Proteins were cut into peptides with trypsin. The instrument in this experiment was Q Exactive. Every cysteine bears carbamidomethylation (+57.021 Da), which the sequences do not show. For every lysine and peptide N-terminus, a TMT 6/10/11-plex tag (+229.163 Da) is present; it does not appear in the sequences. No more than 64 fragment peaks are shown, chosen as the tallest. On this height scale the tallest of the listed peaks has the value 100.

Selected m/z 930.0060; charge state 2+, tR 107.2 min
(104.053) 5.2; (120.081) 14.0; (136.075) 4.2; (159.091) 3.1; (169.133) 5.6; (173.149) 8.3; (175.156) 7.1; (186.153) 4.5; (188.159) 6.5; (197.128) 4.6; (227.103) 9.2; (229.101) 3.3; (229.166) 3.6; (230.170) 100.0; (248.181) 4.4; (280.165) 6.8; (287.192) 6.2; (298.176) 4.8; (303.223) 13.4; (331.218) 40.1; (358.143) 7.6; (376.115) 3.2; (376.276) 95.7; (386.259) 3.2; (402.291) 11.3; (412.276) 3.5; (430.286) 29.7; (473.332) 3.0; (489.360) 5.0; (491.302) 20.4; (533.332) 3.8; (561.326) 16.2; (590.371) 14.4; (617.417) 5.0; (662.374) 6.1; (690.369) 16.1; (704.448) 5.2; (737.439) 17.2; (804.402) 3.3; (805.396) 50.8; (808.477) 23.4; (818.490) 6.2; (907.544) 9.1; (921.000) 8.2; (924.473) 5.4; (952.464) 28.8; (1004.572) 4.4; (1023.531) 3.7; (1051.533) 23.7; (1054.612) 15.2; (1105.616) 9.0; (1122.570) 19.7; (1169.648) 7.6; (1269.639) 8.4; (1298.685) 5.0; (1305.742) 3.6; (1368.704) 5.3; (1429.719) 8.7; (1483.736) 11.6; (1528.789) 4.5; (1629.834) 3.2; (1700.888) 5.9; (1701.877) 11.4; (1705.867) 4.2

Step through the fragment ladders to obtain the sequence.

Charge 2+ and m/z 930.0060 put the neutral mass of the precursor at 1857.997 Da.

Stepping through the y ions from the C-terminus, beginning from water plus a proton (19.018):
y1 376.276: +357.258 = K(+229.16)
y2 491.302: +115.026 = D
y3 590.371: +99.069 = V
y4 737.439: +147.068 = F
y5 808.477: +71.038 = A
y6 907.544: +99.067 = V
y7 1054.612: +147.068 = F
y8 1169.648: +115.036 = tentatively D
y9 1298.685: +129.037 = E
y10 1429.719: +131.034 = M
y11 1528.789: +99.070 = V
What remains between the final y ion and the whole peptide (MH+)? 330.22 = T with the terminal +229.16

b series, read from the N-terminus, starting from a proton (1.007):
b1 331.218: +330.211 = T with the terminal +229.16
b2 430.286: +99.068 = V
b3 561.326: +131.040 = M
b4 690.369: +129.043 = E
b5 805.396: +115.027 = tentatively D
b6 952.464: +147.068 = F
b7 1051.533: +99.069 = V
b8 1122.570: +71.037 = A
b9 1269.639: +147.069 = F
b10 1368.704: +99.065 = V
b11 1483.736: +115.032 = D
What remains between the final b ion and the whole peptide (MH+, less water)? 357.26 = K(+229.16)

Combined: TVME{115.027}FVAFVDK. These steps give only the mass of each gap.

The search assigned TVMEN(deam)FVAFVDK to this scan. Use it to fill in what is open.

Gap 115.027 -> N(deam) (115.027)
Its calculated mass is 1857.995 Da, and the precursor gives 1857.997.

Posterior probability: 99%
Peak identities:
- Imm-M, 104.05
- Imm-F, 120.08
- whole tag, 230.17
- a1+, 303.22
- b1+, 331.22
- MEN(deam) internal, 376.12
- y1+, 376.28
- a2+, 402.29
- b2-H2O+, 412.28
- b2+, 430.29
- y2+, 491.30
- a3+, 533.33
- b3+, 561.33
- y3+, 590.37
- a4+, 662.37
- b4+, 690.37
- y4+, 737.44
- b5+, 805.40
- y5+, 808.48
- y6+, 907.54
- precursor-H2O++, 921.00
- a6+, 924.47
- b6+, 952.46
- a7+, 1023.53
- b7+, 1051.53
- y7+, 1054.61
- b8+, 1122.57
- y8+, 1169.65
- b9+, 1269.64
- y9+, 1298.69
- b10+, 1368.70
- y10+, 1429.72
- b11+, 1483.74
- y11+, 1528.79